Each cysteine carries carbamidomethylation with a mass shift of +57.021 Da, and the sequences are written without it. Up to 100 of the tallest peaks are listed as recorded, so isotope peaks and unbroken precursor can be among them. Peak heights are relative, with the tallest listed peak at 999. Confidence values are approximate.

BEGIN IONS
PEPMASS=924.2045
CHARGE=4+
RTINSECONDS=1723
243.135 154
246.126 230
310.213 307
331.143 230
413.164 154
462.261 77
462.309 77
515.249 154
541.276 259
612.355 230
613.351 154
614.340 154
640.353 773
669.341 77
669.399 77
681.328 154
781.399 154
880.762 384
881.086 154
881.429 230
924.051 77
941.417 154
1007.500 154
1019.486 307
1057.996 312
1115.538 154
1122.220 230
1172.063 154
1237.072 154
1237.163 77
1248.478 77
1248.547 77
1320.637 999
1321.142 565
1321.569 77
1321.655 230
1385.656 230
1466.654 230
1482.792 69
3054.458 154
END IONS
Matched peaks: y12 = 1482.792; y17^2 = 1007.500; y18^2 +T = 1057.996; y20^2 +DI = 1172.063; y23^2 +PAE = 1320.637; y23^3 = 880.762; y27 = 3054.458; b3 +CLG = 331.143; b5 +PL = 541.276; b6 +V = 640.353; b14 = 1466.654; a2 = 246.126; a6 = 612.355; int(LE) = 243.135; int(PLV) = 310.213; int(PAED) = 413.164; y23^2 iso1 = 1321.142; y23^2 iso2 = 1321.655
Top candidate: CLGPLVGDLEPAEDITASEEDEEREQLRGQLPK (90%)
Elemental formula: C155H253N43O59S
Calculated mass: 3692.7839 Da
Error: +1.3 ppm
Intensity explained: 65%
Cleavages seen: 9 of 32
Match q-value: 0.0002
Precursor neutral mass: 3692.789 Da
Order taken from the database: C1-G3, P4-L5, G7-E10, P11-E13, A17-D21, E22-K33

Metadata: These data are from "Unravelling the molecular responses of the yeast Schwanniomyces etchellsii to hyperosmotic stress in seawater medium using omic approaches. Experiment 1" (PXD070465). Experimental condition: organism: Schwanniomyces etchellsii; strain: CECT 11406; material: yeast cells. The protease here was trypsin. Spectra from TripleTOF 6600+.